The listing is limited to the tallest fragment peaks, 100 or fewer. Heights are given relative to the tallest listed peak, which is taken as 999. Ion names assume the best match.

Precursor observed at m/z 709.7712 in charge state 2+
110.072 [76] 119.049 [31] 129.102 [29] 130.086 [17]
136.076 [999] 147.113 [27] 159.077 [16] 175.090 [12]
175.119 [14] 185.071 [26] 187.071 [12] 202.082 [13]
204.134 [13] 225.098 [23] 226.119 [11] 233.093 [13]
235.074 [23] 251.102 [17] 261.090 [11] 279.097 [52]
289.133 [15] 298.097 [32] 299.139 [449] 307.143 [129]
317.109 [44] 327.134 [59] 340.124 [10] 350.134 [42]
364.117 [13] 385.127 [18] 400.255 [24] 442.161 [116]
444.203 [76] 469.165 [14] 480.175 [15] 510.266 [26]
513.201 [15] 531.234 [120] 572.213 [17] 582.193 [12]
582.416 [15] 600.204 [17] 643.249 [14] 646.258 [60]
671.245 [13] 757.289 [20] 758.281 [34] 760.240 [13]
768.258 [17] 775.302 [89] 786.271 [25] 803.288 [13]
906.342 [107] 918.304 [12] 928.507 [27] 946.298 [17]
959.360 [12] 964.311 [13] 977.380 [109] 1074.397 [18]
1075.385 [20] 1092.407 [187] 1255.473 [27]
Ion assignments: 147.113 y1, 307.143 y2, 444.203 y3, 531.234 y4, 646.258 y5, 775.302 y6, 906.342 y7, 977.380 y8, 1092.407 y9, 1255.473 y10, 327.134 b2, 442.161 b3, 513.201 b4, 129.102 y1-H2O, 130.086 y1-NH3, 289.133 y2-H2O, 757.289 y6-H2O, 758.281 y6-NH3, 1074.397 y9-H2O, 1075.385 y9-NH3, 299.139 a2, 159.077 int(DA-CO), 187.071 int(DA), 225.098 int(SH), 251.102 int(YD-CO), 261.090 int(ME), 279.097 int(YD), 298.097 int(HC(+57.02)), 340.124 int(DSH), 350.134 int(YDA), 385.127 int(SHC(+57.02)), 469.165 int(EDSH), 110.072 immonium H, 136.076 immonium Y
Sequence: YYDAMEDSHC(+57.02)K - firm, 99%
Chemical formula: C59H83N15O22S2; Monoisotopic mass: 1417.5279 Da; Error: -0.0 ppm; Share of listed intensity explained: 86%; Bond coverage: 10 of 10; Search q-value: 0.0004; Neutral mass: 1417.528 Da; Residues whose order the peaks leave open: none

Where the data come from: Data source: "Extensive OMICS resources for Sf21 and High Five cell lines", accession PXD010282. Organisms in this study: Spodoptera frugiperda and Trichoplusia ni. Experimental condition: strain: Sf21; material: cells; extract: tryptic peptides, high pH reversed-phase prefractionated; method: MaxQuant Andromeda peak list, HCD FTMS. The protease here was trypsin. Fragment peaks have been charge-reduced to 1+ wherever their charge could be determined.